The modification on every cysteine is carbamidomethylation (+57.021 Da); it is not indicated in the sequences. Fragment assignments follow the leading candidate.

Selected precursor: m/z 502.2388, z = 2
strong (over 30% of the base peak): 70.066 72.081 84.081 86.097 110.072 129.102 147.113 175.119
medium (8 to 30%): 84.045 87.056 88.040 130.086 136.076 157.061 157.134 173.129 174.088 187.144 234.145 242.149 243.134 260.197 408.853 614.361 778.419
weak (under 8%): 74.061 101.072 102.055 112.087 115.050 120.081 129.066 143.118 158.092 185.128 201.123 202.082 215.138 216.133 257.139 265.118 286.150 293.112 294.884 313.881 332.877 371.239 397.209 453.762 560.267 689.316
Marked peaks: 147.11 (y1 +K); 234.15 (y2 +S); 397.21 (y3 +Y); 560.27 (y4 +Y); 689.32 (y5 +E); 202.08 (b2 +NS); 129.10 (y1-H2O); 130.09 (y1-NH3); 216.13 (y2-H2O); 87.06 (a1); 174.09 (a2); 84.05 (imm(E-H2O)); 84.08 (imm(K-NH3)); 86.10 (imm(L/I)); 102.06 (imm(E)); 136.08 (imm(Y))
Proposed peptide: NSIEYYSK (0.99)
PTMs: none | Calculated monoisotopic mass: 1002.4658 Da | Matched intensity: 51% | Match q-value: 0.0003 | Measured neutral mass: 1002.463 Da | Order not fixed by the main ion series: N1-S2

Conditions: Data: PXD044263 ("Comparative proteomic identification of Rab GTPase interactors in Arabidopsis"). The sample was prepared from Arabidopsis thaliana. Proteins were proteolysed with trypsin. Source instrument: Q Exactive.